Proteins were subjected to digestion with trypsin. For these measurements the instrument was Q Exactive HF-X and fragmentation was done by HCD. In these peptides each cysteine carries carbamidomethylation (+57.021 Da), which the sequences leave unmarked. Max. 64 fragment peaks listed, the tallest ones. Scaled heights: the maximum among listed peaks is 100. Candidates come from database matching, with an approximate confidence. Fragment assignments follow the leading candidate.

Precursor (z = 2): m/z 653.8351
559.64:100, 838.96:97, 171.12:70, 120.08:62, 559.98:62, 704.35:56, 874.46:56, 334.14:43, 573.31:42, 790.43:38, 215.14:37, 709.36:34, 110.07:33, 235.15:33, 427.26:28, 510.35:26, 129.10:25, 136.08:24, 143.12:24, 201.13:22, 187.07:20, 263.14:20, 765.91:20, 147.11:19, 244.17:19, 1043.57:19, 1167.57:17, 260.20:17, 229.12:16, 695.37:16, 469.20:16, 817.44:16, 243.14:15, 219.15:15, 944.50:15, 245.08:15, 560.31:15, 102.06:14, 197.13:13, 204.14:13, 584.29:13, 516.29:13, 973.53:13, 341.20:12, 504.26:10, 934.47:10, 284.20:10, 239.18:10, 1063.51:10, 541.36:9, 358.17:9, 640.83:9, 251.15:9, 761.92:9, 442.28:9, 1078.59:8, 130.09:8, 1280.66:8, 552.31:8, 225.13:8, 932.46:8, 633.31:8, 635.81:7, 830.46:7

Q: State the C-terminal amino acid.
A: Lysine, symbol K.

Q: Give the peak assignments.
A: y1 147.11; y2 204.14; y6 516.29; y7 573.31; y8 704.35; y9 817.44; y10 874.46; y11 973.53; b2 187.07; b3 334.14; y1-H2O 129.10; y1-NH3 130.09; imm. E 102.06; imm. F 120.08

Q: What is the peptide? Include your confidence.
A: GEFVGIMGPSGAGK
P(correct): 99%

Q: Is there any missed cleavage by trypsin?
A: Zero.

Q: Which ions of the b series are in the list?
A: b2 and b3.